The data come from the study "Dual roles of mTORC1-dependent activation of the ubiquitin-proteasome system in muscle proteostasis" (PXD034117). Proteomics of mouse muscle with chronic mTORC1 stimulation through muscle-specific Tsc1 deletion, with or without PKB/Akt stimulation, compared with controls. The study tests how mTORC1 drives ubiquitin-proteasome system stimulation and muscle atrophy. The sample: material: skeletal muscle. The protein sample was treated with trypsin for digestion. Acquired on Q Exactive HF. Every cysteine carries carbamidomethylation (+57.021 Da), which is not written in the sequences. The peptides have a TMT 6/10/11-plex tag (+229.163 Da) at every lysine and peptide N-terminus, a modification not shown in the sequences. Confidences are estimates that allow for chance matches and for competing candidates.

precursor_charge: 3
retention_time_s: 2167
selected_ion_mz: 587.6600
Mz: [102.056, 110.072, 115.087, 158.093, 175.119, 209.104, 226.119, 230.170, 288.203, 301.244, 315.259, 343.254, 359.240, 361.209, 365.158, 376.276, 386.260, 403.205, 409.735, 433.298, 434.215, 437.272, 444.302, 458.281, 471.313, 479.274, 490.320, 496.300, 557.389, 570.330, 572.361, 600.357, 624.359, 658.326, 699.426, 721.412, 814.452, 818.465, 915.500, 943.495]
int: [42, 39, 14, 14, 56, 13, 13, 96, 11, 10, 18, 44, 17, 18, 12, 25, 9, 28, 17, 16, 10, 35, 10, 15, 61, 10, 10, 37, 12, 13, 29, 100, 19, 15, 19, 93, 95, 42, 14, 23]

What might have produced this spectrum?
LQEVDEPPQHALR (firm, 99%)

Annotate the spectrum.
m/z 175.12: y1
m/z 288.20: y2
m/z 359.24: y3
m/z 496.30: y4
m/z 624.36: y5
m/z 721.41: y6
m/z 361.21: y6^2+
m/z 818.47: y7
m/z 409.74: y7^2+
m/z 343.25: b1
m/z 471.31: b2
m/z 600.36: b3
m/z 699.43: b4
m/z 814.45: b5
m/z 943.50: b6
m/z 158.09: y1-NH3
m/z 479.27: y4-NH3
m/z 315.26: a1
m/z 572.36: a3
m/z 915.50: a6
m/z 209.10: internal HA
m/z 226.12: internal PQ
m/z 434.22: internal PQHA
m/z 102.06: Imm-E
m/z 110.07: Imm-H
m/z 230.17: tag ion

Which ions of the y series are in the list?
y1, y2, y3, y4, y5, y6 and y7.

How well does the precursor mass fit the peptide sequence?
That is an error of +9.2 ppm, since the calculated m/z is 587.6546.

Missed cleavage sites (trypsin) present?
No missed cleavages.